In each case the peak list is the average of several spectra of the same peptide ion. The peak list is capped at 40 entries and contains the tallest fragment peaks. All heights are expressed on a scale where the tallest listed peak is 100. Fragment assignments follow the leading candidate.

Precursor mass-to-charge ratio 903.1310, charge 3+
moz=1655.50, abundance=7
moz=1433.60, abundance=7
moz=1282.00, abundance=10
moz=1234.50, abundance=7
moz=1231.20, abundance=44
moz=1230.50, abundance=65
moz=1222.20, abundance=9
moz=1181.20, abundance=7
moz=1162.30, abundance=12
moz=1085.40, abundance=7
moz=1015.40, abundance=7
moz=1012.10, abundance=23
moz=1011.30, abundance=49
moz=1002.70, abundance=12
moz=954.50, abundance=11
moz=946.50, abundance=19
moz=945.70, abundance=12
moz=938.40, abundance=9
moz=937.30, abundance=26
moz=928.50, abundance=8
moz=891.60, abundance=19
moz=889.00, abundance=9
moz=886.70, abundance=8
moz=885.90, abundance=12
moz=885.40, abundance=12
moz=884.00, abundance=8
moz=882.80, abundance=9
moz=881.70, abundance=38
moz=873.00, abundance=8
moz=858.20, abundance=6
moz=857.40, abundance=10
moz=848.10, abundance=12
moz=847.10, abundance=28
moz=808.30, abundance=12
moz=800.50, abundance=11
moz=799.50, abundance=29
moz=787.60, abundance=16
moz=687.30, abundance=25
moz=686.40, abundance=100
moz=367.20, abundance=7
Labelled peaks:
686.40  y(6)
799.50  y(7) +L
928.50  y(8) +E
1015.40  y(9) +S
885.90  y(17)++
367.20  b(4)
808.30  b(9)
937.30  b(10) +E
1234.50  b(13) +PAE
1433.60  b(15) +AQ
847.10  b(18)++ +SAT
1011.30  b(21)++ +SEL
1181.20  b(24)++ +PQN
1230.50  b(25)++ +V
1162.30  y(23)-H2O++
787.60  b(17)-H2O++
881.70  b(19)-H2O++
1002.70  b(21)-H2O++
687.30  y(6) 13C
800.50  y(7) 13C
938.40  b(10) 13C
Call: LGPVPSGTVEPAEAQSATSELPQNVTK
How sure: probable
PTMs: none
Chemical formula: C116H191N31O43
Residues the ladder does not order: L1-V4, P5-V9, P11-E13, A14-Q15, S16-T18, P22-N24, T26-K27

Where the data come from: Biological source: Rattus norvegicus. Fragmentation = CID. Expect fragment mass errors of up to 0.5 m/z.